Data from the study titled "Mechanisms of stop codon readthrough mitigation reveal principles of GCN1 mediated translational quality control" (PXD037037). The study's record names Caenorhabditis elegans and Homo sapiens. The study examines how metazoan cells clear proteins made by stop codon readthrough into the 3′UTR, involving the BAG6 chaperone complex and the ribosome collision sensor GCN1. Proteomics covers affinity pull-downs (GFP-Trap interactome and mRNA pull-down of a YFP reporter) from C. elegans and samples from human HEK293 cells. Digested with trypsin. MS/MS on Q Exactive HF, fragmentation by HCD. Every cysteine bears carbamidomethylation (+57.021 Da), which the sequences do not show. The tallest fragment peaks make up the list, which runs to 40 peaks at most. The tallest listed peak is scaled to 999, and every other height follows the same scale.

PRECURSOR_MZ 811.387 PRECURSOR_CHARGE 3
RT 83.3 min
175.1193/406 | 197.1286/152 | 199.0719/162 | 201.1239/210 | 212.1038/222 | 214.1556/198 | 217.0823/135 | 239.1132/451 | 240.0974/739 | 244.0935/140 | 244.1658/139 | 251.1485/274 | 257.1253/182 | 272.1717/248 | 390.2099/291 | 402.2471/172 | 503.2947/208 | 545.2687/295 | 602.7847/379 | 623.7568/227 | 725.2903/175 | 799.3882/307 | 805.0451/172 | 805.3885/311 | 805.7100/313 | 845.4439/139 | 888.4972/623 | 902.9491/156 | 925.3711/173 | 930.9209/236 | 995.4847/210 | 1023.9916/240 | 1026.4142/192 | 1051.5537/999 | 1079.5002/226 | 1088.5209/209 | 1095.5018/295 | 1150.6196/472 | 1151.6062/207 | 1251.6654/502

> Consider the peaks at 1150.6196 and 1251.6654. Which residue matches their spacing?
It works out to 101.0458, which fits threonine (T) (residue mass 101.0477).

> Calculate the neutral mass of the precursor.
Neutral mass: 2431.139 Da; formula: (m/z − 1.00728) × 3.

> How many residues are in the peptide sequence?
The peptide is 23 residues long.

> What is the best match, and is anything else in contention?
QQEGGGADAETHTVYGTNLITNR, 99%

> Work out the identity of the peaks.
y1	175.12
internal-TV	201.12
b2-H2O	239.11
b2-NH3	240.10
internal-EGG	244.09
b2	257.13
y3	390.21
y4	503.29
b8-H2O	725.29
p-H2O³⁺	805.39
p-NH3³⁺	805.71
y15²⁺	845.44
y8	888.50
y16²⁺	902.95
b10-H2O	925.37
y19²⁺	995.48
y20²⁺	1023.99
b11-H2O	1026.41
y9	1051.55
y21-H2O²⁺	1079.50
y21²⁺	1088.52
y10	1150.62
y11	1251.67

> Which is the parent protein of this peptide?
Presenilin sel-12 (sel-12, P52166, Caenorhabditis elegans), residues 7 to 29.

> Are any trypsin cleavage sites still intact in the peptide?
No site was missed.